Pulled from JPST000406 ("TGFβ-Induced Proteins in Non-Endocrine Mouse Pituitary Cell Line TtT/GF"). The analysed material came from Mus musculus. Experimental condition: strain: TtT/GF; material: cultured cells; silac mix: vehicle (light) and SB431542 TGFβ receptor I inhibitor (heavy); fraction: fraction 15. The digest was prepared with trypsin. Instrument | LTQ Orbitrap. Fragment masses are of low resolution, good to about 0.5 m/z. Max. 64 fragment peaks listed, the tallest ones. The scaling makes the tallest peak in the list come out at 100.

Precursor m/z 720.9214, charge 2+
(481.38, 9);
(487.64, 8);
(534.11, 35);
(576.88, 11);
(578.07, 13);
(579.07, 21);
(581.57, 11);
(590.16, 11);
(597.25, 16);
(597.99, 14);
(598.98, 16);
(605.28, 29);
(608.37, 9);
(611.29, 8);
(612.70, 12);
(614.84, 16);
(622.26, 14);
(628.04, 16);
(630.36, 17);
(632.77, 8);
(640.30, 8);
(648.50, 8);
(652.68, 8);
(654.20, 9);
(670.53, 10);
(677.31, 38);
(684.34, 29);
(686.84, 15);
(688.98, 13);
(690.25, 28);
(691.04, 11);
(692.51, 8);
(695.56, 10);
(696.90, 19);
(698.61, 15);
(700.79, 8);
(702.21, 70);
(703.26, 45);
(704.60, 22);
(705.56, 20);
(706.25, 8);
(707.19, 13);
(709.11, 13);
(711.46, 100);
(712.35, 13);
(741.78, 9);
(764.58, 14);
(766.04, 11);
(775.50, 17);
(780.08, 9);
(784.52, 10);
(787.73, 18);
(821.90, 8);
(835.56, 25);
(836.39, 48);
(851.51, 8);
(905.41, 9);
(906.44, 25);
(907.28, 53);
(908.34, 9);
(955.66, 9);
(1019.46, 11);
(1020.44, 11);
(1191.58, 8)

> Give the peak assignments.
y7 at 836.39, y8 +A at 907.28, y9 +L at 1020.44, y11^2 +AH at 614.84, b5 at 534.11, b6 +A at 605.28, b7 +P at 702.21, b11 at 1191.58, b7-H2O at 684.34, precursor-H2O^2 at 711.46, y8+i at 908.34

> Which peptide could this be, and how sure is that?
VLAHLAPLFDNPK(+6.02)
How sure: 99%

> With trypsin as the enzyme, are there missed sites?
No.

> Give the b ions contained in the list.
b5, b6, b7 and b11.

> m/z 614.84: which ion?
That's y11^2 at m/z 614.84, in other words the last 11 residues (AHLAPLFDNPK), charge 2+.

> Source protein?
Integrator complex subunit 3 (Ints3, Q7TPD0), residues 467 to 479.